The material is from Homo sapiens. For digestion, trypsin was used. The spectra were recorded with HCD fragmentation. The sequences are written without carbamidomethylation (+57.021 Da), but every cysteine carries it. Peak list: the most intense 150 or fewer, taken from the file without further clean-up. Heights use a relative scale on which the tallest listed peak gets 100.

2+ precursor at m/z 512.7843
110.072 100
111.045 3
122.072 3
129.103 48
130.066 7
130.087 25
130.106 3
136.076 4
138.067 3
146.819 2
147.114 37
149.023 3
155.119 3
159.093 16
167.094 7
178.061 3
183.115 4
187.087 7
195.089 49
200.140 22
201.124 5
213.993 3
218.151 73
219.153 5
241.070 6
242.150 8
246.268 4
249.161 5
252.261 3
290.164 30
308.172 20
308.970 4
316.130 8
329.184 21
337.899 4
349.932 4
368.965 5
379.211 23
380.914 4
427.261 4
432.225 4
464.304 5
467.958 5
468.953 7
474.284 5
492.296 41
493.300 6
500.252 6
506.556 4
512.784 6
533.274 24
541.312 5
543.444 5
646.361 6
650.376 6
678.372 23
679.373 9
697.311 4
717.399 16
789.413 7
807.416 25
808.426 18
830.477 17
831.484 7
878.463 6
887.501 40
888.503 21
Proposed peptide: HGLALWEAK
ID confidence: firm, 99%
Molecular formula: C48H73N13O12; Precursor mass error: +3.8 ppm; Bond coverage: 8 of 8; Observed mass: 1023.554 Da
Ion assignments:
110.072	imm. H
218.151	y2
195.089	b2
129.103	y1-18
492.296	b5
887.501	y8
147.114	y1
290.164	b3-18
130.087	y1-17
807.416	b7
533.274	y4
678.372	b6
379.211	b4
200.140	y2-18
888.503	y8 isotope
329.184	y3-18
308.172	b3
808.426	b7 isotope
830.477	y7
717.399	y6
159.093	imm. W
679.373	b6 isotope
316.130	internal WE
242.150	internal GLA
831.484	y7 isotope
167.094	a2
789.413	b7-18
500.252	internal ALWE
493.300	b5 isotope
646.361	y5
650.376	a6
512.784	p^2
878.463	b8
219.153	y2 isotope
464.304	a5
201.124	y2-17
474.284	b5-18
130.106	y1-18 isotope